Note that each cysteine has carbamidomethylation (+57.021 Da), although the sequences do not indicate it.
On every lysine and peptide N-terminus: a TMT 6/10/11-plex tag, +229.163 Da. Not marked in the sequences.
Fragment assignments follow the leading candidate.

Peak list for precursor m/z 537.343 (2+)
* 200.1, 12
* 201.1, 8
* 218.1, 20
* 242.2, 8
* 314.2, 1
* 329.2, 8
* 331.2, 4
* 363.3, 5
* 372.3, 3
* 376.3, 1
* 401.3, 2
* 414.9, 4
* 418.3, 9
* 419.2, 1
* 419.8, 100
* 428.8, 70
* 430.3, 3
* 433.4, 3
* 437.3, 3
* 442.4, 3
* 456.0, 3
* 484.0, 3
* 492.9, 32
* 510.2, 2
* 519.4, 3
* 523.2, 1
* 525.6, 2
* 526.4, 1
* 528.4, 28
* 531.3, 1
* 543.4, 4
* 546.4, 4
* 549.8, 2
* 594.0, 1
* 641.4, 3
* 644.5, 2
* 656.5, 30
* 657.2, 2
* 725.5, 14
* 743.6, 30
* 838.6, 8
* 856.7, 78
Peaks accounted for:
200.1  y2-H2O
218.1  y2
401.3  y4-NH3
418.3  y4
419.2  y4 isotope
430.3  b2
528.4  p-H2O^2+
543.4  b3
656.5  b4
725.5  b5-H2O or y7-H2O
743.6  y7
838.6  b6-H2O
856.7  b6
Match: TVLLSIQA (leaning, 75%); alternatively VTLLSIQA (doubtful, 15%); alternatively TVLLSLQA (doubtful, 10%)

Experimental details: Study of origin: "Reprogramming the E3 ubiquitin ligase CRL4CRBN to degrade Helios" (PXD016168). Source species: Homo sapiens. The study develops small-molecule molecular glues that reprogram the CRL4-CRBN E3 ligase to degrade the Treg transcription factor Helios. Global proteomics in Jurkat cells treated with DMSO (triplicate) or 1 µM of compound ALV1 or ALV2 for 4 hours assesses degradation selectivity, with all conditions multiplexed in one TMT 11-plex pool analysed as 24 fractions. Cleavage enzyme: trypsin. Instrument: Orbitrap Fusion Lumos; fragmentation: CID. MS2 resolution: low (0.5 m/z tolerance).